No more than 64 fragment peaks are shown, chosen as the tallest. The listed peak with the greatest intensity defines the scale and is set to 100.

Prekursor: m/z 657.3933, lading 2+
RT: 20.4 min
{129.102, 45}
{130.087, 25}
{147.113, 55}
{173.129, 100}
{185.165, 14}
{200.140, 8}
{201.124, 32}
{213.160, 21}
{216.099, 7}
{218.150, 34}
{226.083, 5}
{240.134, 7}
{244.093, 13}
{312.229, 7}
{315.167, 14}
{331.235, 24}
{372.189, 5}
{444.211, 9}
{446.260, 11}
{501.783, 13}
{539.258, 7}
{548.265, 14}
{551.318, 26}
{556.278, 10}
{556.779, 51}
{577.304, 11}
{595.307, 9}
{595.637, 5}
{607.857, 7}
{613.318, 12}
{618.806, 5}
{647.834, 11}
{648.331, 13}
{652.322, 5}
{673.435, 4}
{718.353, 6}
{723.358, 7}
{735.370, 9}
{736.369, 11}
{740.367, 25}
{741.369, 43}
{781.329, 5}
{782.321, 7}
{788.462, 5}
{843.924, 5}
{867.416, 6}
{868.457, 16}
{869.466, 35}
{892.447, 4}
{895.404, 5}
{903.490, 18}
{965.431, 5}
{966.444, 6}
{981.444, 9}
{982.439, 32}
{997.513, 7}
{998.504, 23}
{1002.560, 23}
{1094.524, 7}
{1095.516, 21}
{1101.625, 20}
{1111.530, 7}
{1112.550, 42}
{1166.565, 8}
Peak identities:
| m/z | ion |
|---|---|
| 673.435 | y6 |
| 788.462 | y7 |
| 903.490 | y8 |
| 1002.560 | y9 |
| 501.783 | y9^2 |
| 1101.625 | y10 |
| 551.318 | y10^2 |
| 607.857 | y11^2 |
| 213.160 | b2 |
| 312.229 | b3 |
| 185.165 | a2 |
Call: VIVVDDAKVISR
Confidence: 99%
Alternative assignments: nothing close
PTMs: none; Formula: C58H104N16O18; Cleavages seen: 6 of 11; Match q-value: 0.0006; Protein match: SUF system FeS cluster assembly SufBD core domain-containing protein (MMP1169, Q6LY24); Protein positions: 292-303; Taxon: Methanococcus maripaludis; Precursor neutral mass: 1312.772 Da
Probably mixed in: SLNEKYMDLAK [z=2] - y1 147.113, b2 201.124, y2 218.150, b3 315.167, y3 331.235, b4 444.211, y4 446.260, y5 577.304, b6 735.370, y6 740.367, y7 868.457, b9 1094.524

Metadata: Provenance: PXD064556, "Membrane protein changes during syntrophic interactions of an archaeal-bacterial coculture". Species listed for the study: Nitratidesulfovibrio vulgaris str. Hildenborough and Methanococcus maripaludis S2. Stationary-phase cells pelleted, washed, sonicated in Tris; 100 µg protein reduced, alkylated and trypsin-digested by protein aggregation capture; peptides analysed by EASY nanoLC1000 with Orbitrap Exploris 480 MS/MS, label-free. The sample: treatment: monoculture; material: whole cells; medium: CCMA medium, anaerobic, 37 °C; time: stationary phase. The enzyme used for digestion was trypsin. MS2 spectra: HCD, acquired on Orbitrap Exploris 480.